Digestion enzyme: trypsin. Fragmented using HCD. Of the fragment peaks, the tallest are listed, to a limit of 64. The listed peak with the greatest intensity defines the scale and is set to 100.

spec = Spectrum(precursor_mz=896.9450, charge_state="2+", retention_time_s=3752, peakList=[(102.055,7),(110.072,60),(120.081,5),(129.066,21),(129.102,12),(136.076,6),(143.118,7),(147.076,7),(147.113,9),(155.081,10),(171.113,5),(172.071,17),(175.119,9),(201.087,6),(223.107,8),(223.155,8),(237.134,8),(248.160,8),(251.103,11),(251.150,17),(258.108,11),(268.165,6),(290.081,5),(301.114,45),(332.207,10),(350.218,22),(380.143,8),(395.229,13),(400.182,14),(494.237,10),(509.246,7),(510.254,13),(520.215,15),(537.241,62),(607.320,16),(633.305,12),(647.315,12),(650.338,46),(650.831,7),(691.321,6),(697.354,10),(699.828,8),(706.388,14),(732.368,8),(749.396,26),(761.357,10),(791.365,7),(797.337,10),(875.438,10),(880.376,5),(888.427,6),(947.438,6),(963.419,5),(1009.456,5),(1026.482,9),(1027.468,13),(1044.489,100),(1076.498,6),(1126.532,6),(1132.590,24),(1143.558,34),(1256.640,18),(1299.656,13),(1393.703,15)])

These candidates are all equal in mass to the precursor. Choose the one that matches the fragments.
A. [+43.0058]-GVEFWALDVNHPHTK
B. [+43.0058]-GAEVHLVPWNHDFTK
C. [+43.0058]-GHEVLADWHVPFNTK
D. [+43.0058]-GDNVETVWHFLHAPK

B: [+43.0058]-GAEVHLVPWNHDFTK. Matched fragment ions of the b and y series: 2 for A, 18 for B, 4 for C and 1 for D.

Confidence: 99%
Peak assignments:
102.055 → imm E
110.072 → imm H
120.081 → imm F
129.102 → y_1-H2O
147.113 → y_1
172.071 → b_2
201.087 → internal AE
223.155 → internal HL-CO
237.134 → internal VH
248.160 → y_2
251.150 → internal HL
301.114 → b_3
350.218 → internal VHL
395.229 → y_3
400.182 → b_4
509.246 → a_5
510.254 → y_4
537.241 → b_5
647.315 → y_5
691.321 → b_12-NH3²⁺
697.354 → y_11²⁺
699.828 → b_12²⁺
749.396 → b_7
761.357 → y_6
797.337 → internal PWNHDF
888.427 → parent-NH3²⁺
947.438 → y_7
1026.482 → y_8-H2O
1027.468 → y_8-NH3
1044.489 → y_8
1126.532 → y_9-NH3
1143.558 → y_9
1256.640 → y_10
1393.703 → y_11